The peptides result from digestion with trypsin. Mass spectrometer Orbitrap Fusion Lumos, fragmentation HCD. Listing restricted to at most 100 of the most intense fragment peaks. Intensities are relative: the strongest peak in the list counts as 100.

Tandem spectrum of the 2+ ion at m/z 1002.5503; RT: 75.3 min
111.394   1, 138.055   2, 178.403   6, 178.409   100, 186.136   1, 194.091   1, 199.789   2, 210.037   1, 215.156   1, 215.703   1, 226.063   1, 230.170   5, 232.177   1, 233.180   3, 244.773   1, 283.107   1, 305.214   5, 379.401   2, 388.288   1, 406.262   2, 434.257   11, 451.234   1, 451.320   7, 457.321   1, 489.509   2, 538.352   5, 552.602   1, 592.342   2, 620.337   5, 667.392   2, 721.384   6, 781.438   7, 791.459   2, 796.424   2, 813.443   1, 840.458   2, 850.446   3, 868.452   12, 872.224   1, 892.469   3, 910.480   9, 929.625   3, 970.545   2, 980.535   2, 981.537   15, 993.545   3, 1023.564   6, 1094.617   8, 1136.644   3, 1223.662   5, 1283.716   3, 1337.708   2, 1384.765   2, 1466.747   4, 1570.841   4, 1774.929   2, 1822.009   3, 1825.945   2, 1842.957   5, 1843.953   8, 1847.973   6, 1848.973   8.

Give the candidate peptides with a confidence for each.
(+304.21)-EWTFIIENESK(+304.21)
Chance of being right: 99%
Other contenders: none found

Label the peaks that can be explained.
451.32 is y1 +K(+304.21), 538.35 is y2 +S, 667.39 is y3 +E, 781.44 is y4 +N, 910.48 is y5 +E, 1023.56 is y6 +I, 1136.64 is y7 +I, 1283.72 is y8 +F, 1384.77 is y9 +T, 1570.84 is y10 +W, 434.26 is b1 +(+304.21)-E, 620.34 is b2 +W, 721.38 is b3 +T, 868.45 is b4 +F, 981.54 is b5 +I, 1094.62 is b6 +I, 1223.66 is b7 +E, 1337.71 is b8 +N, 1466.75 is b9 +E, 892.47 is y5-H2O, 850.45 is b4-H2O, 406.26 is a1, 592.34 is a2, 840.46 is a4, 993.55 is prec-H2O^2, 305.21 is whole tag

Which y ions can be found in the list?
y1, y2, y3, y4, y5, y6, y7, y8, y9 and y10.